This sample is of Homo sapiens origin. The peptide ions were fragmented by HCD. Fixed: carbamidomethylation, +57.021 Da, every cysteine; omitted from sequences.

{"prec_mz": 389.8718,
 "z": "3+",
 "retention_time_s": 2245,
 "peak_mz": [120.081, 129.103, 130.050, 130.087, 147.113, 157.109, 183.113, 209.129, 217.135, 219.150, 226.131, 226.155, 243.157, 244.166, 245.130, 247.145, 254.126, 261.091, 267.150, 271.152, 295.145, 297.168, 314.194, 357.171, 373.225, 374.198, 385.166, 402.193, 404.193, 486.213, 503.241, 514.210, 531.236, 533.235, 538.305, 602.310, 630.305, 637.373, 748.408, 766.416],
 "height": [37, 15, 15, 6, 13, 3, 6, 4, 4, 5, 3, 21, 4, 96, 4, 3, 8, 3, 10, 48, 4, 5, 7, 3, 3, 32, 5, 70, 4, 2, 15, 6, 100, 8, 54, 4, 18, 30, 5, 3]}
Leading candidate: RNMEVFFPK
Confidence: very strong, 99%
Competing matches: none found
Mods: none
Precursor error: +2.5 ppm
Protein: Protein Z-dependent protease inhibitor (SERPINA10, Q9UK55)
Taxon: Homo sapiens
Residues the ladder does not order: R1-N2
Peak annotations: 147.113: y1, 244.166: y2, 538.305: y4, 637.373: y5, 766.416: y6, 271.152: b2, 402.193: b3, 531.236: b4, 630.305: b5, 129.103: y1-H2O, 130.087: y1-NH3, 226.155: y2-H2O, 373.225: y3-H2O, 748.408: y6-H2O, 254.126: b2-NH3, 385.166: b3-NH3, 514.210: b4-NH3, 243.157: a2, 374.198: a3, 503.241: a4, 602.310: a5, 217.135: int. FP-CO, 219.150: int. VF-CO, 245.130: int. FP, 247.145: int. VF, 261.091: int. ME, 267.150: int. FF-CO, 295.145: int. FF, 120.081: imm. F